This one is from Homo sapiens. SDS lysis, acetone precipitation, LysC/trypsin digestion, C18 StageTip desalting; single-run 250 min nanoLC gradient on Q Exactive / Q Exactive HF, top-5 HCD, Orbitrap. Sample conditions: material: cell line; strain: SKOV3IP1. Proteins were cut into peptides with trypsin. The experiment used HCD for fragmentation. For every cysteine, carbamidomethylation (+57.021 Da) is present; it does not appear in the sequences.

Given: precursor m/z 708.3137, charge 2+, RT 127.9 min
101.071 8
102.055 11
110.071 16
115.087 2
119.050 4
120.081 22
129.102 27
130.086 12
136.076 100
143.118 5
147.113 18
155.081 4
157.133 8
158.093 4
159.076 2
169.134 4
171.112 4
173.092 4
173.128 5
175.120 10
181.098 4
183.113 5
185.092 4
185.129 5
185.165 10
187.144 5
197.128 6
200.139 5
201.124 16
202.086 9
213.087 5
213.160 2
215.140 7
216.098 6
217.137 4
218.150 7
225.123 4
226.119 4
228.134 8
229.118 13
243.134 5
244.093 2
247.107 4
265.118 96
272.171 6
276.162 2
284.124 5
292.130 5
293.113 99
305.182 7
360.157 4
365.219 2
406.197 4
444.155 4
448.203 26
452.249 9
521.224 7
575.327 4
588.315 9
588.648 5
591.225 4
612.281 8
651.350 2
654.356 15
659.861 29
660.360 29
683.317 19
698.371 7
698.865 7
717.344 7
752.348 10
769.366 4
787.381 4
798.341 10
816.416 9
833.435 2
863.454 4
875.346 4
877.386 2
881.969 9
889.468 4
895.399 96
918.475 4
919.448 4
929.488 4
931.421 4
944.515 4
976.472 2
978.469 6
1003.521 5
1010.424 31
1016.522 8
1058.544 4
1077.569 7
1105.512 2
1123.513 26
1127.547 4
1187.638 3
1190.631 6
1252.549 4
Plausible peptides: {"YQ[Deamidated]IDPDACFSAK": "very strong"}
Modifications: deamidation on Q2
Formula: C62H90N14O22S
Precursor mass error: +3.8 ppm
Share of listed intensity explained: 63%
Precursor neutral mass: 1414.613 Da
Order not shown by the fragments: none
Peak annotations: {"120.081": "Imm-F", "129.102": "y1-18", "130.086": "y1-17", "136.076": "Imm-Y", "147.113": "y1", "159.076": "internal SA", "185.092": "internal DP-28", "200.139": "y2-18", "201.124": "y2-17", "213.087": "internal DP", "215.140": "internal Q[Deamidated]I-28", "218.150": "y2", "229.118": "internal ID", "243.134": "internal Q[Deamidated]I", "265.118": "a2", "284.124": "internal PDA", "293.113": "b2", "305.182": "y3", "406.197": "b3", "444.155": "internal PDAC", "448.203": "y8^2", "452.249": "y4", "521.224": "b4", "591.225": "internal PDACF", "612.281": "y5", "683.317": "y6", "798.341": "y7", "877.386": "y8-18", "895.399": "y8", "1010.424": "y9", "1123.513": "y10", "1252.549": "y11"}